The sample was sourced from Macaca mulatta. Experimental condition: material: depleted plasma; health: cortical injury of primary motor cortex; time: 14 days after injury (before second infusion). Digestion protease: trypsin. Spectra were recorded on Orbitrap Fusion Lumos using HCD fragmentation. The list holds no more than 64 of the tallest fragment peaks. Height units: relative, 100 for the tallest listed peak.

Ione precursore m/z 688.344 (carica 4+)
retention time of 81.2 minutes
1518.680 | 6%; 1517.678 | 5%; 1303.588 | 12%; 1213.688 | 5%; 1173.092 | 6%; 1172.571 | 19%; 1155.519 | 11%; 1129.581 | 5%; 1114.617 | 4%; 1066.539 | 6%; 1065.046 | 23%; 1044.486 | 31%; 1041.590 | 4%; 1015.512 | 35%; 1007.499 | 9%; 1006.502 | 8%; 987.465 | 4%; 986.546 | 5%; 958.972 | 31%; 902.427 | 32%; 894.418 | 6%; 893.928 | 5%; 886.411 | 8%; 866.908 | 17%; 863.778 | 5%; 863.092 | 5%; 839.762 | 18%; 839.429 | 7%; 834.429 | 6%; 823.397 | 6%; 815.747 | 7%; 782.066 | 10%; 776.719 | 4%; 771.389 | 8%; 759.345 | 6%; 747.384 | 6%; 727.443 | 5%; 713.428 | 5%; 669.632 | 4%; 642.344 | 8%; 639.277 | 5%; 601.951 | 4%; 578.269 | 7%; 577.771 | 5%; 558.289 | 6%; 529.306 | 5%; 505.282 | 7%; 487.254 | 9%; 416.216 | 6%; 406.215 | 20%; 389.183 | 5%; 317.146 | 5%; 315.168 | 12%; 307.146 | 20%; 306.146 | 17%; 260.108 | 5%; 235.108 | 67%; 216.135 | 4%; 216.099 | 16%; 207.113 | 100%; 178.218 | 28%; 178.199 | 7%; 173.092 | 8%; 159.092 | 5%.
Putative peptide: YAATSQVLLASKDVMQGTDEHVVC[+57.0215]K
How sure: 99%
PTMs: carbamidomethylation on C24; Chemical formula: C117H192N32O40S2; Theoretical neutral mass: 2749.3415 Da; Observed mass: 2749.347 Da
Assignments: 207.113 = a2; 235.108 = b2; 1015.512 = y18++; 902.427 = y16++; 1044.486 = y9; 958.972 = y17++; 1065.046 = y19++; 307.146 = y2; 406.215 = y3; 839.762 = y23+++ iso1; 306.146 = b3; 866.908 = y15++; 216.099 = int. SQ; 1303.588 = y11; 315.168 = int. SQV; 1155.519 = y10-NH3; 782.066 = y21+++; 642.344 = y5; 886.411 = y7; 771.389 = y6; 1006.502 = y18-H2O++; 173.092 = int. AT; 505.282 = y4; 839.429 = y23+++; 815.747 = y22+++; 578.269 = y15+++; 759.345 = y13++; 1518.680 = y13 iso1; 416.216 = int. TSQV; 823.397 = y14++; 1173.092 = b22++; 317.146 = int. TSQ; 1517.678 = y13; 260.108 = int. MQ; 389.183 = b4-H2O; 577.771 = y10-H2O++; 987.465 = y8; 601.951 = y16+++; 216.135 = int. SK